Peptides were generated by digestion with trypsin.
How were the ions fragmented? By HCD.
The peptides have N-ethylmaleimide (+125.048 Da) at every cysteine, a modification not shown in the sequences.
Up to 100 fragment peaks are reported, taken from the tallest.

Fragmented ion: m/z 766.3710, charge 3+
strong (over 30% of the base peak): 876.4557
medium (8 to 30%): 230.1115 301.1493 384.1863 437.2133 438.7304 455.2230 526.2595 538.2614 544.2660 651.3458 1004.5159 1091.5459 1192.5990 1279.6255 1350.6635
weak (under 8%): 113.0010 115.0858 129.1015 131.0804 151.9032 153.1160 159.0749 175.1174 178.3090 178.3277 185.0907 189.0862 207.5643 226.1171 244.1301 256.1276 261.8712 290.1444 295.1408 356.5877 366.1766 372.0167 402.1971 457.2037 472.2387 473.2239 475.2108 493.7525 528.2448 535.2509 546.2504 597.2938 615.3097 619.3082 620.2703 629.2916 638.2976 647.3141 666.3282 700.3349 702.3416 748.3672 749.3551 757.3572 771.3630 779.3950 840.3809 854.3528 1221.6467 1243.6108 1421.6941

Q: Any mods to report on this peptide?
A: None to report.

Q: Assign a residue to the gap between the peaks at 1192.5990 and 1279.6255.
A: The gap comes to 87.0265. The residue that fits is serine (S), residue mass 87.0320.

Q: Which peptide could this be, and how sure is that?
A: SAAATAAASSSAASTSQPQLTFDR (0.99)

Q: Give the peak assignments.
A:
175.1174 → y1
290.1444 → y2
437.2133 → y3
538.2614 → y4
651.3458 → y5
779.3950 → y6
876.4557 → y7
438.7304 → y7++
1004.5159 → y8
1091.5459 → y9
1192.5990 → y10
1279.6255 → y11
1350.6635 → y12
1421.6941 → y13
159.0749 → b2
230.1115 → b3
301.1493 → b4
402.1971 → b5
544.2660 → b7
615.3097 → b8
702.3416 → b9
493.7525 → y8-H2O++
384.1863 → b5-H2O
455.2230 → b6-H2O
526.2595 → b7-H2O
597.2938 → b8-H2O
771.3630 → b10-H2O
131.0804 → a2
189.0862 → ST internal
226.1171 → QP internal
244.1301 → AAT internal

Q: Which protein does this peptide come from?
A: U3 snoRNP-associated protein Rrp5 (AAT19DRAFT_14371, A0A2T0ABG3, Rhodotorula toruloides), residues 827 to 850 (shared; other genes: 1).

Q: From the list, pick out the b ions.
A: b2, b3, b4, b5, b7, b8 and b9.

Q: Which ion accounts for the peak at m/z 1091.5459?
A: The peak at m/z 1091.5459 comes from y9, that is, the last 9 residues (SQPQLTFDR), charge 1+.